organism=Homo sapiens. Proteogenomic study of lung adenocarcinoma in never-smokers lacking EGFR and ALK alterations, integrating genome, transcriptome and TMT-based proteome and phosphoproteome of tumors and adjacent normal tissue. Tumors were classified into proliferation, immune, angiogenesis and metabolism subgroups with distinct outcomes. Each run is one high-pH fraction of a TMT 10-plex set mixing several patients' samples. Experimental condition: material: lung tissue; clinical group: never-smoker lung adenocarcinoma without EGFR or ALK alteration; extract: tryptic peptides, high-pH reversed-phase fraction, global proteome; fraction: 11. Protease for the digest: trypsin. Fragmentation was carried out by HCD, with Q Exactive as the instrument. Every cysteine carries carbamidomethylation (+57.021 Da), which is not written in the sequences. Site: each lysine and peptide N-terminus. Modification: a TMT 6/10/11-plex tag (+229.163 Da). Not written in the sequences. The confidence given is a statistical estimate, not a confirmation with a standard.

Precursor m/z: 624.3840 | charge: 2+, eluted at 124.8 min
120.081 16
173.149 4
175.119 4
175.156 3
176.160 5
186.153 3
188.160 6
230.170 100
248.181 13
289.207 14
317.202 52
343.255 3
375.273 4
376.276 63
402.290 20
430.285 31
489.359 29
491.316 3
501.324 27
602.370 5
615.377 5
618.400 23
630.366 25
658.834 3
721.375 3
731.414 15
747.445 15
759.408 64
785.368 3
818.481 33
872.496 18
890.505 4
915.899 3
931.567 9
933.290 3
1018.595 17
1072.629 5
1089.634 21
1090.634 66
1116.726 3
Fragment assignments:
376.276	y1
489.359	y2
618.400	y3
747.445	y4
818.481	y5
931.567	y6
317.202	b1
430.285	b2
501.324	b3
630.366	b4
759.408	b5
872.496	b6
289.207	a1
402.290	a2
602.370	a4
731.414	a5
615.377	prec-H2O(2+)
230.170	tag ion
Potential peptides:
1. SIAEEIK - 99%
Molecular formula: C50[13C]8H100N10[15N]2O17; Bonds covered: 6 of 6; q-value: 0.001; From protein: Ankyrin repeat domain-containing protein SOWAHC (SOWAHC, Q53LP3); Location: 385-391; Protein's organism: Homo sapiens; Order not fixed by the main ion series: none